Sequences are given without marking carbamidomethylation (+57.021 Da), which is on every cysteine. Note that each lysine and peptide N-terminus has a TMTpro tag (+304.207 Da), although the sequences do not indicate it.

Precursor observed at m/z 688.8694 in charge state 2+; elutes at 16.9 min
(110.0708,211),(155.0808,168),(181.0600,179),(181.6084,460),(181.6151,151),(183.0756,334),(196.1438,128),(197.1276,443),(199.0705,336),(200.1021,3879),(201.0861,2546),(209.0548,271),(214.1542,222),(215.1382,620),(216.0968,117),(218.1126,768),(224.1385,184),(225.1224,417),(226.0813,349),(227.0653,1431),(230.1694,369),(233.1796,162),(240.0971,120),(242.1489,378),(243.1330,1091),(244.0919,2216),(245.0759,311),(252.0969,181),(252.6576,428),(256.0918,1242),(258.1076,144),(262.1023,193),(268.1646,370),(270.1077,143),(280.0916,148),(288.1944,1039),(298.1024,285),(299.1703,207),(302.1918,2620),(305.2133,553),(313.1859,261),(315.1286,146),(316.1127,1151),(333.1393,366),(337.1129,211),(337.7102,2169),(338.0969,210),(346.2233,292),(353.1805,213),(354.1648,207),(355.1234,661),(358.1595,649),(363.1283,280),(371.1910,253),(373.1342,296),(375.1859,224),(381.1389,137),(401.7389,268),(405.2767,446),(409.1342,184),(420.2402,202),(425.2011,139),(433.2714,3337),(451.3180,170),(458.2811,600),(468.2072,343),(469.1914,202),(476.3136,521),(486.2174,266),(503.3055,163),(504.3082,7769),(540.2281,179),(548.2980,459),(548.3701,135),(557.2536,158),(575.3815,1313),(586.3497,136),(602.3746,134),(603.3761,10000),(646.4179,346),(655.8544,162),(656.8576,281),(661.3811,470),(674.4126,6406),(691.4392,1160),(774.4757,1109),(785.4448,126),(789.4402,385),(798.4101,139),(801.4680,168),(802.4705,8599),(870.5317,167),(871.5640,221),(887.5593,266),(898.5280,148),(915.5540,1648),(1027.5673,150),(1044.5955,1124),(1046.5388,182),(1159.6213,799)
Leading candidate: QAVAQLEDQA [near certain, 99%]
PTMs: only the fixed ones
Molecular formula: C52[13C]7H98N14[15N]2O21
Theoretical neutral mass: 1375.7268 Da
Share of listed intensity explained: 75%
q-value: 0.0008
Source protein: Selenocysteine lyase (SCLY, Q96I15)
Protein positions: 436-445
Organism: Homo sapiens
Precursor neutral mass: 1375.724 Da
What each peak is:
y_2: 218.11
y_3: 333.14
b_1: 433.27
b_2: 504.31
b_3: 603.38
b_4: 674.41
b_5: 802.47
b_6: 915.55
b_7: 1044.60
b_8: 1159.62
y_2-H2O: 200.10
y_2-NH3: 201.09
y_3-H2O: 315.13
y_3-NH3: 316.11
y_5-H2O: 557.25
b_3-NH3: 586.35
b_5-NH3: 785.44
b_6-NH3: 898.53
b_7-NH3: 1027.57
a_1: 405.28
a_2: 476.31
a_3: 575.38
a_4: 646.42
a_5: 774.48
a_6: 887.56
internal-QL-CO: 214.15
internal-LE-CO: 215.14
internal-DQ-CO: 216.10
internal-LE-H2O: 225.12
internal-ED-H2O: 227.07
internal-QL: 242.15
internal-LE: 243.13
internal-DQ: 244.09
internal-ED: 245.08
internal-VAQ: 299.17
internal-AQL: 313.19
internal-QLE-H2O: 353.18
internal-EDQ-H2O: 355.12
internal-LED: 358.16
internal-QLE: 371.19
internal-EDQ: 373.13
internal-QLED: 486.22
cleaved tag: 305.21

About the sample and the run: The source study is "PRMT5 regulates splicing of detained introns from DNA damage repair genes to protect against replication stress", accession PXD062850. The sample material stems from Homo sapiens. Recorded for this sample: material: Merkel cell carcinoma cells. The proteins underwent trypsin digestion. Instrument: Orbitrap Eclipse (fragmentation by HCD).